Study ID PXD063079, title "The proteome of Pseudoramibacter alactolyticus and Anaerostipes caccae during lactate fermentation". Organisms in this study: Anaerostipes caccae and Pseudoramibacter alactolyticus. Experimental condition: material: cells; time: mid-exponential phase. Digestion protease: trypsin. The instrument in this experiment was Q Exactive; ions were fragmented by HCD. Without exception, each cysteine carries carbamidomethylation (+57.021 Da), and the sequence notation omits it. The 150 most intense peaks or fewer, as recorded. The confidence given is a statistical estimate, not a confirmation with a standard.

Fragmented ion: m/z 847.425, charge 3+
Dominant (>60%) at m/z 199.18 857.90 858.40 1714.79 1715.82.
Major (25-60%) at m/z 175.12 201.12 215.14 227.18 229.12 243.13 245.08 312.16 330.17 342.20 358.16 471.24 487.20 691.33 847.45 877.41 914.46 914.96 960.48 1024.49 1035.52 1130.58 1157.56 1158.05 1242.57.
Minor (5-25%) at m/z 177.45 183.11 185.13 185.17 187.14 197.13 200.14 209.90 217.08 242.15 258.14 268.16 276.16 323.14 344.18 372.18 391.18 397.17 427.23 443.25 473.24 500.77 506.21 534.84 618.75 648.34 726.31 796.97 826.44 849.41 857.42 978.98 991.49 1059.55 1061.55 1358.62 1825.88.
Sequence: LLDELEIPFIDHDIWGKDDEK [0.99]
PTMs: none | Monoisotopic mass: 2539.2482 Da | Matched intensity: 51% | Cleavages seen: 12 of 20 | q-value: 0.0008 | Organism: Pseudoramibacter alactolyticus
Peak annotations: 199.18 (a2); 227.18 (b2); 258.14 (y2-H2O); 276.16 (y2); 342.20 (b3); 358.16 (internal LDE); 372.18 (internal ELE); 391.18 (y3); 443.25 (a4); 471.24 (b4); 473.24 (internal PFID); 487.20 (internal DELE); 506.21 (y4); 691.33 (y6); 849.41 (y14-NH3^2+); 857.90 (y14^2+); 858.40 (y14^2+ isotope); 877.41 (y7); 914.46 (y15^2+); 914.96 (y15^2+ isotope); 978.98 (y16^2+); 1035.52 (y17^2+); 1157.56 (y19^2+); 1158.05 (y19^2+ isotope); 1242.57 (y10); 1714.79 (y14)